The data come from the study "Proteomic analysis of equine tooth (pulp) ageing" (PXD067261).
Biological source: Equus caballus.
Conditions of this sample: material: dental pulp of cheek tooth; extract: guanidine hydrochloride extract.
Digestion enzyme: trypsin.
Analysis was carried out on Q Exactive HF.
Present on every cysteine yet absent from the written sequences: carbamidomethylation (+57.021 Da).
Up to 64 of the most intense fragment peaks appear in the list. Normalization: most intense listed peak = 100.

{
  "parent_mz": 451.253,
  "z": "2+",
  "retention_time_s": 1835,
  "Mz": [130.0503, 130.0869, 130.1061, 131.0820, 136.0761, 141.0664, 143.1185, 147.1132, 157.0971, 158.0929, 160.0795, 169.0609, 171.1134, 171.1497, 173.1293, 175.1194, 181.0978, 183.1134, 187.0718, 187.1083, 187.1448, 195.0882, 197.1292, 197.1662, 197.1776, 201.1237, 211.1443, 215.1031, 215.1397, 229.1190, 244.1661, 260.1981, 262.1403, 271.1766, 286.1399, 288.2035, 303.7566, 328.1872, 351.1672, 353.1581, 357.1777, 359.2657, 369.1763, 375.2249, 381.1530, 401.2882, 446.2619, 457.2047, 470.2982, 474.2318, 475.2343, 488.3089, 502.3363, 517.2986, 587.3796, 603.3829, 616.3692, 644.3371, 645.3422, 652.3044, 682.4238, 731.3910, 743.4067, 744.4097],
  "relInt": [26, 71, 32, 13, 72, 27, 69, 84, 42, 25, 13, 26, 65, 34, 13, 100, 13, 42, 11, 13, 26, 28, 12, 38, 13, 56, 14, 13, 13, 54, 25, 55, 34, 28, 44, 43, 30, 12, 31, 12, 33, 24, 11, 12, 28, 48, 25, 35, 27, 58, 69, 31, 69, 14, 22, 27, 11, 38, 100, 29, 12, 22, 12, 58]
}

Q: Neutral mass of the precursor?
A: The expression (m/z − 1.00728) × 2 evaluates to 900.491 Da.

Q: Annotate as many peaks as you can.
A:
y1-NH3: 130.0869
a2: 143.1185
y1: 147.1132
b2: 171.1134
y2: 262.1403
b3: 286.1399
int. ADVA: 357.1777
y3: 375.2249
y4: 446.2619
y5: 517.2986
y6: 616.3692
y7: 731.3910

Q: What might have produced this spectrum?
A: VADVAALDK
Certainty: confident

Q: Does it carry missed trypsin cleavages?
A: Missed sites: 0.

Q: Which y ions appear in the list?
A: y1, y2, y3, y4, y5, y6 and y7.

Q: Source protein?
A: Alpha-1,4 glucan phosphorylase (PYGL, A0A9L0TSV9), residues 716 to 724.

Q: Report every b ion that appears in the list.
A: b2 and b3.